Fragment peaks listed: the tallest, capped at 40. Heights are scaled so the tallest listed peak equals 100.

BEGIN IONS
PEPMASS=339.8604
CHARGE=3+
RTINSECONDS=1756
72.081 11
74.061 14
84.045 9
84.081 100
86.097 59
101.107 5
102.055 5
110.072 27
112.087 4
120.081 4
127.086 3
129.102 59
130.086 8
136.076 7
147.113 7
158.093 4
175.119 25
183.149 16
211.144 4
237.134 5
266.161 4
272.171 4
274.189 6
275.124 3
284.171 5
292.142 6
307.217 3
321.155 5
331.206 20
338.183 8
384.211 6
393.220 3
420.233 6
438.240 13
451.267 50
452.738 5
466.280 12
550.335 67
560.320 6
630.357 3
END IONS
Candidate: LHHENIVR
Posterior probability: 0.99
Elemental formula: C44H72N16O12 | Calculated mass: 1016.5516 Da | Protein match: eIF-2-alpha kinase GCN2 (EIF2AK4, Q9P2K8) | Protein positions: 643-650 | Residues whose order the peaks leave open: E4-I6
Marked peaks: 72.081 (imm V), 84.045 (imm E-H2O), 86.097 (imm L/I), 102.055 (imm E), 110.072 (imm H), 112.087 (imm R-NH3), 158.093 (y1-NH3), 175.119 (y1), 274.189 (y2), 384.211 (y6 2+), 452.738 (y7 2+), 630.357 (y5)

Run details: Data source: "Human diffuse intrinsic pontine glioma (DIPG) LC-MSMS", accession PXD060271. Organism(s): Homo sapiens. The digestion used trypsin. Precursors were fragmented using HCD; instrument: Q Exactive HF.